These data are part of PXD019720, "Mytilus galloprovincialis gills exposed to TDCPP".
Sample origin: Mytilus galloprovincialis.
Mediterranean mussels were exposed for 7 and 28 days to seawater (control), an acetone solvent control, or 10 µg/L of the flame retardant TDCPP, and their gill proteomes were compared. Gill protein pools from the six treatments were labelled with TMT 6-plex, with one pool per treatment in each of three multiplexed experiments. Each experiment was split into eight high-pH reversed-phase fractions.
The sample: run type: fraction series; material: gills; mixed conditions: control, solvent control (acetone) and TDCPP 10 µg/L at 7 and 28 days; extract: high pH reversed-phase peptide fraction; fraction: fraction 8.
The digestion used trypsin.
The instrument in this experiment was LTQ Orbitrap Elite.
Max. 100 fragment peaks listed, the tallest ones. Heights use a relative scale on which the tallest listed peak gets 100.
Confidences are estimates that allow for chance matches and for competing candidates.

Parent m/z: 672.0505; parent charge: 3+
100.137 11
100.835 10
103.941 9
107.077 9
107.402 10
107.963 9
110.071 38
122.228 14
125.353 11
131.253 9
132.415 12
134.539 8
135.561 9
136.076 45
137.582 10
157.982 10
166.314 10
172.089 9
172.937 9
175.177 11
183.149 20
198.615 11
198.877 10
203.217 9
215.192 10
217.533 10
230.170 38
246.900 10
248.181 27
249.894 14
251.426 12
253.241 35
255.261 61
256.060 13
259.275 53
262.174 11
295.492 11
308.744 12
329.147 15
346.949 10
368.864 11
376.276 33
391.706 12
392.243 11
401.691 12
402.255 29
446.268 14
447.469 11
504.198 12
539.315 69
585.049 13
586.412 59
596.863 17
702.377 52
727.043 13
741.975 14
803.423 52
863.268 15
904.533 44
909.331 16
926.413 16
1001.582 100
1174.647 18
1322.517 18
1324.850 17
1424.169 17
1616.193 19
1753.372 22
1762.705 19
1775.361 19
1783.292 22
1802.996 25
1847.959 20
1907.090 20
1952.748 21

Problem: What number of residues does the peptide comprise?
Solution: 15 residues in total.

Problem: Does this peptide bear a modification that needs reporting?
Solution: Yes: a TMT 6/10/11-plex tag on the N-terminus and a TMT 6/10/11-plex tag on K15.

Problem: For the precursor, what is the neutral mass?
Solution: Applying (m/z − 1.00728) × 3 yields 2013.130 Da.

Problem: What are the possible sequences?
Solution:
* (+229.16)-TAHYTPIPSGSSPLK(+229.16) - very strong, 99%

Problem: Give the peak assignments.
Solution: 110.071 (imm(H)) | 136.076 (imm(Y)) | 230.170 (whole tag) | 329.147 (int. PSGS) | 376.276 (y1) | 402.255 (b2) | 539.315 (b3) | 586.412 (y3) | 702.377 (b4) | 803.423 (b5) | 904.533 (y7) | 1001.582 (y8)